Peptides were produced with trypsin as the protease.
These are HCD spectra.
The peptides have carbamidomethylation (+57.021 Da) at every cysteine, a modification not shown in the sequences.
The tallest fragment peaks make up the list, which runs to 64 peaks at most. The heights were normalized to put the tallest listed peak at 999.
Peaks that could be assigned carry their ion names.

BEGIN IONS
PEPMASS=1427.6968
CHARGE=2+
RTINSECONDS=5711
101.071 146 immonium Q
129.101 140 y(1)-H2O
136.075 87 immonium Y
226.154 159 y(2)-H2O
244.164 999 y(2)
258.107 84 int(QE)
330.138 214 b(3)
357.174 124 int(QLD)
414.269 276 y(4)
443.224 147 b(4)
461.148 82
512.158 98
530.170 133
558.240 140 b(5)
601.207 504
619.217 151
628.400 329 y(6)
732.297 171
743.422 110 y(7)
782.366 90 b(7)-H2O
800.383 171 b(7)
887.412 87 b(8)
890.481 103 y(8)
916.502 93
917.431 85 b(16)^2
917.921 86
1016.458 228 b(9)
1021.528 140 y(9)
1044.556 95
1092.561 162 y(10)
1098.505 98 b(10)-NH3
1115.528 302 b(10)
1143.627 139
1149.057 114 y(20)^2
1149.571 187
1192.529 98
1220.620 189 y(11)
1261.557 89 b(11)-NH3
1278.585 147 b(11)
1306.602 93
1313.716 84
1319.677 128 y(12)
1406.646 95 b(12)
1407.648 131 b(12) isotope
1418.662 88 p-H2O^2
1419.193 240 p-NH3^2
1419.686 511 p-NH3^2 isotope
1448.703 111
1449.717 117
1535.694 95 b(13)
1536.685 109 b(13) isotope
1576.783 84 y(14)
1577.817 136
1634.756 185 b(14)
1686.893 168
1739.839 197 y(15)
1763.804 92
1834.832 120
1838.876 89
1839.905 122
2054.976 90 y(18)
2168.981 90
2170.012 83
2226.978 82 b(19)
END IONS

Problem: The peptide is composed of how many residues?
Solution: 25 residues long.

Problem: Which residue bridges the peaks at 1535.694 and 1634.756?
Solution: The gap comes to 99.062. The residue that fits is valine (V), residue mass 99.068.

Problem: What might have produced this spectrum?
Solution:
* NSQLDKNSEVYQEVQAMFDTLGIPK (secure, 99%)

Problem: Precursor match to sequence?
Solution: The calculated m/z equals 1427.7000; accordingly, the error equals -2.3 ppm.

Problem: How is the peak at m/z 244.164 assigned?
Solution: m/z 244.164 is y(2): the last 2 residues (PK), charge 1+.

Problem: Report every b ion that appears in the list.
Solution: b3, b4, b5, b7, b8, b9, b10, b11, b12, b13, b14, b16 and b19.